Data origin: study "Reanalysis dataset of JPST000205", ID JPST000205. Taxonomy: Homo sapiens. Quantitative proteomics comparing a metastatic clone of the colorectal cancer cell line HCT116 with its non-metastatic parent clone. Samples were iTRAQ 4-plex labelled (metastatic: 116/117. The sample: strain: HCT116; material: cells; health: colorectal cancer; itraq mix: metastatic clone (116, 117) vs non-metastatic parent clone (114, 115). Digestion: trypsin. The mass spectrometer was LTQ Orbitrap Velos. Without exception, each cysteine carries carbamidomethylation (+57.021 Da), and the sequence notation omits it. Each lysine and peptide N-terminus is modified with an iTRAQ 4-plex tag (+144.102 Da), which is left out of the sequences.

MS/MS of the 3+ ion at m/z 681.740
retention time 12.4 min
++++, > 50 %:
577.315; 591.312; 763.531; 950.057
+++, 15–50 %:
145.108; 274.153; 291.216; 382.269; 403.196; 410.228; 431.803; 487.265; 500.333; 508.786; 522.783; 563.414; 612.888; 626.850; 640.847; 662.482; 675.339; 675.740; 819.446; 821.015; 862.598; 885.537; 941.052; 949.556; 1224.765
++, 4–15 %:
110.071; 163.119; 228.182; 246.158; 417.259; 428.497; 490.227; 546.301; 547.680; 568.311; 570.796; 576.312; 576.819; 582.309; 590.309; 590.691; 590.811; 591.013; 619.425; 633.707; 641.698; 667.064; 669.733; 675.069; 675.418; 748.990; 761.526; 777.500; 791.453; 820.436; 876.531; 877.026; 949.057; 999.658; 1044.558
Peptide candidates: {"EESGKPGAHVTVKK": 0.99}
Modifications: only the fixed ones
Formula: C79[13C]12H155N23[15N]4O25
Monoisotopic mass: 2042.1971 Da
Matched intensity: 68%
From protein: Heterogeneous nuclear ribonucleoproteins A2/B1 (HNRNPA2B1, P22626)
Location: 100-113
Species: Homo sapiens
Precursor neutral mass: 2042.198 Da
Order taken from the database: P6-G7
Identified fragments: 110.071 imm(H), 145.108 intact tag, 246.158 a1, 274.153 b1, 291.216 y1, 382.269 y4 2+, 403.196 b2, 410.228 b5 2+, 417.259 SGK internal, 431.803 y5 2+, 487.265 b7 2+, 490.227 b3, 500.333 y6 2+, 522.783 b8 2+, 546.301 ESGK internal, 547.680 y12 3+, 563.414 y2, 582.309 b9-H2O 2+, 590.691 y13 3+, 591.312 b9 2+, 612.888 y9 2+, 640.847 b10 2+, 662.482 y3, 675.740 parent-H2O 3+, 748.990 y10 2+, 763.531 y4, 777.500 y11 2+, 791.453 a5, 819.446 b5, 821.015 y12 2+, 862.598 y5, 876.531 y13-H2O 2+, 877.026 y13-NH3 2+, 885.537 y13 2+, 999.658 y6, 1044.558 b8, 1224.765 y9